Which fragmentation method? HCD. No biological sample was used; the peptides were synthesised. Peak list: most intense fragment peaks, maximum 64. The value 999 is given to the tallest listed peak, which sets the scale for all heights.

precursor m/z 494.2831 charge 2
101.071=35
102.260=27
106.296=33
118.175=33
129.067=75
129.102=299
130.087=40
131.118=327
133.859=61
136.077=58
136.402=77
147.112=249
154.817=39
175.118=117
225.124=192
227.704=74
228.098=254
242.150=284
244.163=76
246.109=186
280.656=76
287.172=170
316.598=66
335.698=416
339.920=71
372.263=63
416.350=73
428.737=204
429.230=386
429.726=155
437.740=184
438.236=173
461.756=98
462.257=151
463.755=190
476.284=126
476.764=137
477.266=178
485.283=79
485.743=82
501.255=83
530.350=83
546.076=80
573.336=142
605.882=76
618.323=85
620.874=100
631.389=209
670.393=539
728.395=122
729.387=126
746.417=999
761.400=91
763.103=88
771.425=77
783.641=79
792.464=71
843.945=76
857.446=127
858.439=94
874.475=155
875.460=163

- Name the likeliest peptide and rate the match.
  LQDTNRLK
Certainty: 99%
Alternatives: n/a

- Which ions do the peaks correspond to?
  101.071 -> Imm-Q | 129.102 -> y1-H2O | 130.087 -> y1-NH3 | 147.112 -> y1 | 225.124 -> b2-NH3 | 242.150 -> b2 | 428.737 -> y7-H2O++ | 429.230 -> y7-NH3++ | 437.740 -> y7++ | 485.283 -> parent-H2O++ | 631.389 -> y5 | 729.387 -> y6-NH3 | 746.417 -> y6 | 857.446 -> y7-NH3 | 874.475 -> y7